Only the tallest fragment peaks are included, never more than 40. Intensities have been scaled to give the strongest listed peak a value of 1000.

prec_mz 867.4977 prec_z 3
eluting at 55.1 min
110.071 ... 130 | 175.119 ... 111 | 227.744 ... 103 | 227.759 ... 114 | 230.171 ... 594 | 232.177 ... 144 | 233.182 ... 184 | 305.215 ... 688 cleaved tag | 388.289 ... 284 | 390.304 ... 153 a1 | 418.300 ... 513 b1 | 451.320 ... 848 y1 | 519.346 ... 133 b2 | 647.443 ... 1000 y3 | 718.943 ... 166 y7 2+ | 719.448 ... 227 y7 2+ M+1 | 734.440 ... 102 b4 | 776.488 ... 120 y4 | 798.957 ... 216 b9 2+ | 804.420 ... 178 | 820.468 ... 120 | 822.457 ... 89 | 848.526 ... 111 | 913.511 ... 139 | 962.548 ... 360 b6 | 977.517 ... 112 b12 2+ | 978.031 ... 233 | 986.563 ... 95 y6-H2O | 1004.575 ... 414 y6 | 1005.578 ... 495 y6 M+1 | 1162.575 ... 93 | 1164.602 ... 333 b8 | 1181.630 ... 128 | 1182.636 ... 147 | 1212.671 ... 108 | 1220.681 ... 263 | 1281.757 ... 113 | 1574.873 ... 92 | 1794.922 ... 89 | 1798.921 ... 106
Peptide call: [TMTpro]-LTQSLDSDK[TMTpro]PMEPVK[TMTpro], firm, 99%
Mods: a TMTpro tag on the N-terminus, a TMTpro tag on K9 and a TMTpro tag on K15 | Theoretical neutral mass: 2599.4713 Da | Precursor error: -0.0 ppm | Matched intensity: 62% | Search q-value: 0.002 | Protein match: Ras-associated and pleckstrin homology domains-containing protein 1 (RAPH1, Q70E73) | Protein positions: 38-52 | Protein's organism: Homo sapiens | Measured neutral mass: 2599.471 Da

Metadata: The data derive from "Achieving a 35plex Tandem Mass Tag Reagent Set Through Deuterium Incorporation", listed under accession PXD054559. Species of origin: Homo sapiens. Recorded for this sample: material: cells. The digest was prepared with trypsin. MS2 fragmentation method: HCD.